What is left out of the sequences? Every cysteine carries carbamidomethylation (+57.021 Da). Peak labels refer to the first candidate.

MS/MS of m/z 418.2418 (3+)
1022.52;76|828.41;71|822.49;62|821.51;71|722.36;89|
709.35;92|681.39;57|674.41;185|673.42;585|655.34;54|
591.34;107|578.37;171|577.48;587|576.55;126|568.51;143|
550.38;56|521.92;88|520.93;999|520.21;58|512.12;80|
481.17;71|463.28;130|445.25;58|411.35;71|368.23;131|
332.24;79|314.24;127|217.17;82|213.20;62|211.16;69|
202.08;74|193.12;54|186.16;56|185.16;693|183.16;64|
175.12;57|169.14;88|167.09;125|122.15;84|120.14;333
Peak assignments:
- 120.14: Imm-F
- 167.09: y1-H2O or y2++
- 185.16: y1
- 213.20: b2
- 314.24: y2-H2O
- 332.24: y2
- 411.35: y6-H2O++
- 445.25: y3-H2O
- 463.28: y3
- 520.93: y8++
- 568.51: y9-H2O++
- 576.55: y4
- 577.48: y9++
- 673.42: y5
- 674.41: y5 iso1
- 1022.52: y8-H2O
Leading candidate: VLSNR(+10)PIMFR(+10) (0.99)
Modifications: a heavy SILAC label on R5 and a heavy SILAC label on R10
Chemical formula: C43[13C]12H93N9[15N]8O13S
Precursor mass error: +0.9 ppm
Backbone bonds with an ion: 7 of 9
Neutral mass: 1251.704 Da
Residues whose order the peaks leave open: S3-R5

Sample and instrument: Sample: Homo sapiens. Which instrument? Orbitrap Fusion. MS2 resolution: low (0.5 m/z tolerance).